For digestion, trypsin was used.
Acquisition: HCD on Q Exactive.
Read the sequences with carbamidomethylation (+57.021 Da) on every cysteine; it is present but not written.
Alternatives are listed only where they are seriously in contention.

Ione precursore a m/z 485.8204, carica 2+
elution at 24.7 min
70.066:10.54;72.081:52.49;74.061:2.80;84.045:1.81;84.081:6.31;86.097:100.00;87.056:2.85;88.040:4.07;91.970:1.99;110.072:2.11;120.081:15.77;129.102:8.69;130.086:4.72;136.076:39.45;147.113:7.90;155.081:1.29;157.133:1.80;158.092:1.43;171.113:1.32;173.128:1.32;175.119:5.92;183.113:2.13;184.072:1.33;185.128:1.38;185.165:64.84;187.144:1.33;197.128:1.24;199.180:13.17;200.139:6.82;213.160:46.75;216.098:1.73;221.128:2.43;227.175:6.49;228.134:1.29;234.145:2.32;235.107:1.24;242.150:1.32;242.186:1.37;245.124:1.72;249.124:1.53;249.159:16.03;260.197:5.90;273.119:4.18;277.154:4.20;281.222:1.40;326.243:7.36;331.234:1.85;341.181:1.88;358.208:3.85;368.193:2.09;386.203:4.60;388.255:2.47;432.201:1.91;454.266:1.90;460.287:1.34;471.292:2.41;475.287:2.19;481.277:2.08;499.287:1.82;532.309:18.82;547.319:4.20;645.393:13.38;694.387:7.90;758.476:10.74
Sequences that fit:
1. VLLLGSGALK: very strong
Modified residues: none; Formula: C45H83N11O12; Monoisotopic mass: 969.6223 Da; Mass error: +4.1 ppm; Intensity explained: 69%; Residues the ladder does not order: V1-L2
Peak assignments: 72.08: V immonium, 84.08: K-NH3 immonium, 86.10: L/I immonium, 129.10: y1-H2O, 130.09: y1-NH3, 147.11: y1, 157.13: internal AL-CO, 171.11: internal LG, 185.13: internal AL, 185.17: a2, 199.18: internal LL-CO, 213.16: b2, 216.10: internal SGA, 227.18: internal LL, 242.15: internal GAL, 242.19: y2-H2O, 260.20: y2, 273.12: internal GSGA, 326.24: b3, 331.23: y3, 388.26: y4, 475.29: y5, 532.31: y6, 645.39: y7, 758.48: y8